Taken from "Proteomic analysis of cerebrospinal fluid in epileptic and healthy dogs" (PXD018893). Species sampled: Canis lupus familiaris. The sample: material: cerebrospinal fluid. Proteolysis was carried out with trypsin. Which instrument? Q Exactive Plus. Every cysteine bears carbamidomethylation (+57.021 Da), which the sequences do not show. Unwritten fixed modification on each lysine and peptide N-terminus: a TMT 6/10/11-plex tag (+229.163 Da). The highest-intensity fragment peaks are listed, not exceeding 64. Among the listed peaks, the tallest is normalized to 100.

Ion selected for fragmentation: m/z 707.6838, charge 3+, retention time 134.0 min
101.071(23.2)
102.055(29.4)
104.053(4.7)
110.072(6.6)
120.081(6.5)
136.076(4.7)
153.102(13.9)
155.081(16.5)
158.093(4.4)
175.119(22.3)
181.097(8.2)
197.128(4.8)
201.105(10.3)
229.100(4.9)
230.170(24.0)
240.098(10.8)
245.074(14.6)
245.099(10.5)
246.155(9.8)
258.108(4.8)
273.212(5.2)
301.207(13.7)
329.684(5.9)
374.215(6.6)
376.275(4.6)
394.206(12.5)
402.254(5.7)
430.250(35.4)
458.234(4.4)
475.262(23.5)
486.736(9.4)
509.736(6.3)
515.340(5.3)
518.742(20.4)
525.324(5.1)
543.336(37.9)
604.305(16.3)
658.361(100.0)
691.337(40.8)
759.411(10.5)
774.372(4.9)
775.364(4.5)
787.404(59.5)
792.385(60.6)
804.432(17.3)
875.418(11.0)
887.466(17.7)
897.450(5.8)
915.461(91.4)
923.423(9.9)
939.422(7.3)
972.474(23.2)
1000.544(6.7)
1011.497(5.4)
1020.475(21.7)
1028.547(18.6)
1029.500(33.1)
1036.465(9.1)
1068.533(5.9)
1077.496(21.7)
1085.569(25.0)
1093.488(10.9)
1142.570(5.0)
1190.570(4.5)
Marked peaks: 101.071 (immonium Q); 102.055 (immonium E); 104.053 (immonium M); 155.081 (int(GP)); 158.093 (y1-17); 175.119 (y1); 230.170 (whole tag); 240.098 (int(EQ-18)); 246.155 (y2); 258.108 (int(EQ)); 273.212 (a1); 301.207 (b1); 374.215 (y3); 402.254 (a2); 430.250 (b2); 458.234 (y4-17); 475.262 (y4); 509.736 (y9-18(2+)); 515.340 (a3); 518.742 (y9(2+)); 525.324 (b3-18); 543.336 (b3); 604.305 (y5); 658.361 (b4); 691.337 (y6); 759.411 (a5); 774.372 (y7-18); 775.364 (y7-17); 787.404 (b5); 792.385 (y7); 875.418 (y8-64); 887.466 (a6); 897.450 (b6-18); 915.461 (b6); 939.422 (y8); 972.474 (y9-64); 1000.544 (a7); 1028.547 (b7); 1029.500 (y10-64); 1036.465 (y9); 1068.533 (b8-17); 1085.569 (b8); 1093.488 (y10)
Putative peptide: AELDEQLGPM(ox)TSETQAR
Conf.: 95%
Molecular formula: C84[13C]4H146N23[15N]O34S; Calculated mass: 2120.0259 Da; Share of listed intensity explained: 81%; Bonds covered: 16 of 16; Observed mass: 2120.030 Da